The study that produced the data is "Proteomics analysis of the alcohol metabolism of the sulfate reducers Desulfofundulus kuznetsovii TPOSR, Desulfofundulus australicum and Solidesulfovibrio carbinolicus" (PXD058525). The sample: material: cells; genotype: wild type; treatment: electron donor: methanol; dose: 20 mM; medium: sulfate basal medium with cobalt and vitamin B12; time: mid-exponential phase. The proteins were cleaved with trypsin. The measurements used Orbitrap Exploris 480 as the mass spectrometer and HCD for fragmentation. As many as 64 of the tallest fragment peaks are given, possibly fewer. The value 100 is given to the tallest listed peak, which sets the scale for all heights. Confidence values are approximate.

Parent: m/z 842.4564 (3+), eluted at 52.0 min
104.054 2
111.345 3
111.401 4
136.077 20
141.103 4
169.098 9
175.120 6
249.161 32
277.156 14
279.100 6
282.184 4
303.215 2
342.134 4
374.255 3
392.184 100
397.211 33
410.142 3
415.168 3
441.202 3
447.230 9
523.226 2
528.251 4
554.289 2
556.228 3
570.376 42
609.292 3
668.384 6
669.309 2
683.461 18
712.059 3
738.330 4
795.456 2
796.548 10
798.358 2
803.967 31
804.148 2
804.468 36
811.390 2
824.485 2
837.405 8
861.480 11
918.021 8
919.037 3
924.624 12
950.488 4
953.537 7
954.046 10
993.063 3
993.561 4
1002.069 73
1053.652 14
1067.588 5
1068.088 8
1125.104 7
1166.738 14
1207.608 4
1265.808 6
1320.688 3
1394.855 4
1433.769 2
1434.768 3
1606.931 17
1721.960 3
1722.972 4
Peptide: LYDMPALDPDEVLEQILPVAKR, almost certain, 99%
Elemental formula: C114H185N27O35S | Calculated mass: 2524.3247 Da | Explained intensity: 88% | Backbone bonds with an ion: 17 of 21 | Protein: Adenylosuccinate synthetase (purA, A0A4P6HPE7) | Protein positions: 188-209
Peak assignments:
104.054 2 M immonium
111.345 3 ?
111.401 4 ?
136.077 20 Y immonium
141.103 4 PA-CO internal
169.098 9 PA internal
175.120 6 y1
249.161 32 a2
277.156 14 b2
279.100 6 YD internal
282.184 4 PAL internal
303.215 2 y2
342.134 4 PDE internal
374.255 3 y3
392.184 100 b3
397.211 33 PALD internal
410.142 3 YDM internal
415.168 3 DMPA internal
441.202 3 LDPD internal
447.230 9 ?
523.226 2 b4
528.251 4 ?
554.289 2 PDEVL internal
556.228 3 ?
570.376 42 y5
609.292 3 PALDPD internal
668.384 6 ?
669.309 2 ?
683.461 18 y6
712.059 3 y19+++
738.330 4 ?
795.456 2 y14-NH3++
796.548 10 y7
798.358 2 ?
803.967 31 y14++
804.148 2 ?
804.468 36 y14++ isotope
811.390 2 ?
824.485 2 ?
837.405 8 ?
861.480 11 y15++
918.021 8 y16++
919.037 3 ?
924.624 12 ?
950.488 4 ?
953.537 7 y17++
954.046 10 y17++ isotope
993.063 3 y18-H2O++
993.561 4 y18-NH3++
1002.069 73 y18++
1053.652 14 y9
1067.588 5 y19++
1068.088 8 y19++ isotope
1125.104 7 y20++
1166.738 14 y10
1207.608 4 ?
1265.808 6 y11
1320.688 3 ?
1394.855 4 y12
1433.769 2 ?
1434.768 3 ?
1606.931 17 y14
1721.960 3 y15
1722.972 4 y15 isotope